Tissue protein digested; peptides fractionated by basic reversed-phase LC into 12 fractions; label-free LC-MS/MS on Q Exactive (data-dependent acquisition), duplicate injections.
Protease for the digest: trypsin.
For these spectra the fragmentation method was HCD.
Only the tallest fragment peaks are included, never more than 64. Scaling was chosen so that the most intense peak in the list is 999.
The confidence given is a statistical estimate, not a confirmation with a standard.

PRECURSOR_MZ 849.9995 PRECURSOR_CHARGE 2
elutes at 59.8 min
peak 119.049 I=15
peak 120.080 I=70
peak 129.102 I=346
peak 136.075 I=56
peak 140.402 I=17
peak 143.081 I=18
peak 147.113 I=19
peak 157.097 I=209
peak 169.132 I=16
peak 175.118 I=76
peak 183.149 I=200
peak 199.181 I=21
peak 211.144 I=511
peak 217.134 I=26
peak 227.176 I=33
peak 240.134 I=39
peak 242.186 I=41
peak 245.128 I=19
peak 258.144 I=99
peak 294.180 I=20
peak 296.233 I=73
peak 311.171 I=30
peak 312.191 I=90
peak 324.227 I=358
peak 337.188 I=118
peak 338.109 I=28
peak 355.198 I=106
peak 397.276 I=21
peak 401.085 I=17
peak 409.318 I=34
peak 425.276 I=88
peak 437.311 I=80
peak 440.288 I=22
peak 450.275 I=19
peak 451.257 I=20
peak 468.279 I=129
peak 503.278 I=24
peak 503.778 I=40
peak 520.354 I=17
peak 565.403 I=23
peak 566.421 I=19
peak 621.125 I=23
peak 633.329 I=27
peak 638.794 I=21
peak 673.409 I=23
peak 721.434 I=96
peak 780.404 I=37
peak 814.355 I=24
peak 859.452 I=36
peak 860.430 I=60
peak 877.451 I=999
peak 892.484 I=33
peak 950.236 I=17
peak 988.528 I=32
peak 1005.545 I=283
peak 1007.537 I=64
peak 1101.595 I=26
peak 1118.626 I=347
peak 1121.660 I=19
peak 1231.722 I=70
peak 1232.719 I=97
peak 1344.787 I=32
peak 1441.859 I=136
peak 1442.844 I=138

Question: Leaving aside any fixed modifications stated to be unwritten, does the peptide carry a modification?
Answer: Yes: carbamylation on the N-terminus.

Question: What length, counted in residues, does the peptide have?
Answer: A total of 15 residues.

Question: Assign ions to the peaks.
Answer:
175.118	y1 +R
633.329	y6
780.404	y7 +F
877.451	y8 +P
1005.545	y9 +K
503.278	y9 2+
1118.626	y10 +L
1231.722	y11 +I
1344.787	y12 +L
1441.859	y13 +P
721.434	y13 2+
157.097	b1 +(carb)-L
258.144	b2 +T
355.198	b3 +P
468.279	b4 +L
245.128	y2-NH3
859.452	y8-H2O
860.430	y8-NH3
988.528	y9-NH3
1101.595	y10-NH3
240.134	b2-H2O
337.188	b3-H2O
450.275	b4-H2O
129.102	a1
440.288	a4
183.149	internal PL-CO
199.181	internal LI-CO
211.144	internal PL
227.176	internal LI
242.186	internal LK
294.180	internal TPL-H2O
312.191	internal TPL
324.227	internal PLI
425.276	internal TPLI
437.311	internal PLIL
565.403	internal PLILK
120.080	imm. F
1232.719	y11 isotope

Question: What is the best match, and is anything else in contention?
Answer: (carb)-LTPLILKPFGNSISR
Estimated confidence: confident